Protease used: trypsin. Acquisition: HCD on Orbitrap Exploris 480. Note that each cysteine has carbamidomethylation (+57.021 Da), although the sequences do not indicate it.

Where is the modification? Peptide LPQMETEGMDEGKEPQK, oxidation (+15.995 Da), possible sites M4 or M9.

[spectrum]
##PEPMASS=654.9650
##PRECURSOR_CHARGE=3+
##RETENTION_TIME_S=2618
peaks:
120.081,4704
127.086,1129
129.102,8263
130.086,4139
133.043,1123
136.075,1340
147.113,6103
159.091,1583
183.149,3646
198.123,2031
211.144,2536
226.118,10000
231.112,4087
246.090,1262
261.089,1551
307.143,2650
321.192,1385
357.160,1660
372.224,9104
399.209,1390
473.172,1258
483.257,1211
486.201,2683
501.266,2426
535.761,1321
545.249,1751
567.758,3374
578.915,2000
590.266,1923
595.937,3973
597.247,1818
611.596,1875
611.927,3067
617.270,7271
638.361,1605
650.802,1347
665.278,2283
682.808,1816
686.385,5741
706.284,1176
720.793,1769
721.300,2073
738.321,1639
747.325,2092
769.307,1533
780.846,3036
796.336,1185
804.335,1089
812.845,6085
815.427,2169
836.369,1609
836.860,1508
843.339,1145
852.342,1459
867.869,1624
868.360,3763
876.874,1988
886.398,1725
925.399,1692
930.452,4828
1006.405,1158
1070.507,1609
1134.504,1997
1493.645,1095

Modification at M9 explains y_10^2+ at 567.758, y_13^2+ at 747.325 and y_10 at 1134.504; modification at M4 does not. The peptide is LPQMETEGM(+15.99)DEGKEPQK; the site is M9.

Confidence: very high
Explained peaks: 147.11 -> y_1 | 372.22 -> y_3 | 501.27 -> y_4 | 686.39 -> y_6 | 815.43 -> y_7 | 930.45 -> y_8 | 1134.50 -> y_10 | 567.76 -> y_10^2+ | 682.81 -> y_12^2+ | 1493.65 -> y_13 | 747.33 -> y_13^2+ | 812.85 -> y_14^2+ | 876.87 -> y_15^2+ | 925.40 -> y_16^2+ | 617.27 -> y_16^3+ | 211.14 -> b_2 | 886.40 -> b_8 | 796.34 -> b_14^2+ | 129.10 -> y_1-18 | 130.09 -> y_1-17 | 483.26 -> y_4-18 | 399.21 -> y_7-18^2+ | 1070.51 -> y_10-64 | 535.76 -> y_10-64^2+ | 650.80 -> y_12-64^2+ | 738.32 -> y_13-18^2+ | 780.85 -> y_14-64^2+ | 804.34 -> y_14-17^2+ | 867.87 -> y_15-18^2+ | 868.36 -> y_15-17^2+ | 321.19 -> b_3-18 | 183.15 -> a_2 | 198.12 -> internal PQ-28 | 226.12 -> internal PQ | 261.09 -> internal ME | 357.16 -> internal PQM | 486.20 -> internal PQME